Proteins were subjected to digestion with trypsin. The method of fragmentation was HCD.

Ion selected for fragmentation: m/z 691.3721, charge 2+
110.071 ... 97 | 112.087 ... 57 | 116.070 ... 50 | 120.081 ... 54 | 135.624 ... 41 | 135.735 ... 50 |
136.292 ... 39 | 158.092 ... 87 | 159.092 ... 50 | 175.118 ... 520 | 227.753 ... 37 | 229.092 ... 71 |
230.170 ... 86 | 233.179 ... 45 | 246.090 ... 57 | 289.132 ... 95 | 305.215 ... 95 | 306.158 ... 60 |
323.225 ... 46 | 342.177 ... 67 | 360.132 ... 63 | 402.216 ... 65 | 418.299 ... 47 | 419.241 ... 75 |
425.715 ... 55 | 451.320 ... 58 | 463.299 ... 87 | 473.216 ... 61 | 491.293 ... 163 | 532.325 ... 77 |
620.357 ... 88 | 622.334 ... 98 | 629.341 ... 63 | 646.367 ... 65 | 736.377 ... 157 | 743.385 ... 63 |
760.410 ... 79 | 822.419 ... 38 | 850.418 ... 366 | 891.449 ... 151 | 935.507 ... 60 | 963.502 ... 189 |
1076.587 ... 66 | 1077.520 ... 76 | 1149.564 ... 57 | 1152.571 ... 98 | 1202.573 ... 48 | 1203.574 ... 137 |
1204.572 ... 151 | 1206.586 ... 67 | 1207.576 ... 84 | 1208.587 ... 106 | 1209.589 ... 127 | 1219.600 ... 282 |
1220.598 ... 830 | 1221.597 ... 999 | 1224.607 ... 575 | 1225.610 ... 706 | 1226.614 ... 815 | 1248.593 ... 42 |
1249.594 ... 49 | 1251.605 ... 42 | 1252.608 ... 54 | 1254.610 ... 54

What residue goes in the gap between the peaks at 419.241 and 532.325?
Measured gap 113.084 versus residue mass 113.084: a match to leucine or isoleucine (L/I).

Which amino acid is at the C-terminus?
Residue: arginine (R).

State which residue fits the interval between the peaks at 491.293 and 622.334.
A difference of 131.041 is observed; it matches methionine (M), residue mass 131.040.

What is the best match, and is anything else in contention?
[+304.2071]-WMNNLLMR - 0.99

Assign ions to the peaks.
112.087 = imm R-NH3, 158.092 = y1-NH3, 159.092 = imm W, 175.118 = y1, 289.132 = y2-NH3, 305.215 = tag ion, 306.158 = y2, 342.177 = int NNL, 360.132 = int MNN, 402.216 = y3-NH3, 419.241 = y3, 463.299 = a1, 473.216 = int MNNL, 491.293 = b1, 532.325 = y4, 622.334 = b2, 629.341 = y5-NH3, 646.367 = y5, 736.377 = b3, 743.385 = y6-NH3, 760.410 = y6, 822.419 = a4, 850.418 = b4, 891.449 = y7, 935.507 = a5, 963.502 = b5, 1076.587 = b6

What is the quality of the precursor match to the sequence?
Compared with the calculated m/z (691.3738), the error amounts to -2.5 ppm.

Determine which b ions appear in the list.
b1, b2, b3, b4, b5 and b6.

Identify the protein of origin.
TBC1 domain family member 22A (TBC1D22A, Q8WUA7), residues 421 to 428; number of other genes with the same peptide: 1.